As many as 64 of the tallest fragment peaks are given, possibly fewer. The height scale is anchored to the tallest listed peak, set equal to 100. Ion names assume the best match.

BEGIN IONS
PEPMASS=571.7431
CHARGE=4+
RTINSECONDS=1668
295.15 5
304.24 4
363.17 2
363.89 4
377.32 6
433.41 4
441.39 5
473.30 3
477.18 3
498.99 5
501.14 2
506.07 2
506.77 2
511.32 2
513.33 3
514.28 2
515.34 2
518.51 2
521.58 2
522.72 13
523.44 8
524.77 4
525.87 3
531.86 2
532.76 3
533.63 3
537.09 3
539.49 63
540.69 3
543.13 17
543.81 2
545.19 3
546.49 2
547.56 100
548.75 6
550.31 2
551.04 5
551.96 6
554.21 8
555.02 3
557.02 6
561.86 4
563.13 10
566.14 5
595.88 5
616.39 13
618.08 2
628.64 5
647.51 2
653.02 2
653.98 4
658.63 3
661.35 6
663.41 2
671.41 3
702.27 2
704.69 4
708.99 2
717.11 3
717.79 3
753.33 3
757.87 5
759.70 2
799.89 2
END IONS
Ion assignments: y(2) 304.24 | y(8)++ 554.21 | b(4) 616.39 | precursor-H3PO4++++ 547.56
Putative peptide: (+229.16)-DSLAHQDT(+79.97)C(+57.02)ENDREER [near certain, 99%]
Molecular formula: C83[13C]4H140N28[15N]O39PS
Calculated mass: 2282.9426 Da
Precursor mass error: +0.3 ppm
Matched intensity: 30%
Backbone bonds with an ion: 3 of 15
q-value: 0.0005
Source protein: Ankyrin-2 (Ank2, Q8C8R3)
Location: 2770-2785
Neutral mass: 2282.943 Da

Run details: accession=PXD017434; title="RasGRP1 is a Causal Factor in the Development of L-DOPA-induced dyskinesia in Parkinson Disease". Derived from Mus musculus. The sample: material: striatum; treatment: L-DOPA; extract: phosphopeptide enrichment (Fe-NTA). Proteolysis: trypsin. Tandem mass spectra were obtained on Orbitrap Fusion by means of CID fragmentation. Fragments were measured at unit resolution, so match them within 0.5 m/z.